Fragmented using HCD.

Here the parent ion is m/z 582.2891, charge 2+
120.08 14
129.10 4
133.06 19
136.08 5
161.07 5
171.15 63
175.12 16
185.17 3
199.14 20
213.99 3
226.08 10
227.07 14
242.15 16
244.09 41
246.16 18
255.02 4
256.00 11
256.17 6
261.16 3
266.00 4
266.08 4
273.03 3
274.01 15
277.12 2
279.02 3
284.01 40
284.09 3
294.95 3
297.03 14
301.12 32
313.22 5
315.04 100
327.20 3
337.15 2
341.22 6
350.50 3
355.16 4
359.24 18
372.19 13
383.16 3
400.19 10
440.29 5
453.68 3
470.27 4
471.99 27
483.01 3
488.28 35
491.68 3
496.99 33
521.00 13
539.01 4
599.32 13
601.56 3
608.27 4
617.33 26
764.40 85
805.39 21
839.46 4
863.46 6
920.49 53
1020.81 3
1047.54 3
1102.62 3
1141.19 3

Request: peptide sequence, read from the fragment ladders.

In neutral form, the 2+ precursor at m/z 582.2891 has a mass of 1162.564 Da.

With water plus a proton (19.018) as the starting point, the y ladder from the C-terminus reads:
y1 175.12: +156.10 = R
y2 246.16: +71.04 = A
y3 359.24: +113.08 = L/I
y4 488.28: +129.04 = E
y5 617.33: +129.05 = E
y6 764.40: +147.07 = F
y7 863.46: +99.06 = V
y8 920.49: +57.03 = G
Mass difference, last y ion to MH+: 243.08 = a mass that would fit D + Q, or E + N, or G + W

b ladder, starting at 1.007 for a proton, read from the N-terminus:
b2 244.09: +243.08 = a mass that would fit D + Q, or E + N, or G + W
b3 301.12: +57.03 = G
b4 400.19: +99.07 = V

From these steps alone: <gap 243.08>GVFEELAR. Leu and Ile weigh the same, so both are written L.

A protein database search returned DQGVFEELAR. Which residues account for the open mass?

DQ accounts for the 243.08 gap (calc. 243.086).
Peptide mass: 1162.562 Da (calculated).

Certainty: 0.99
Peak assignments:
- 175.12: y1
- 246.16: y2
- 359.24: y3
- 488.28: y4
- 617.33: y5
- 764.40: y6
- 863.46: y7
- 920.49: y8
- 244.09: b2
- 301.12: b3
- 400.19: b4
- 470.27: y4-H2O
- 599.32: y5-H2O
- 226.08: b2-H2O
- 227.07: b2-NH3
- 284.09: b3-NH3
- 383.16: b4-NH3
- 372.19: a4
- 277.12: int. FE
- 120.08: F immonium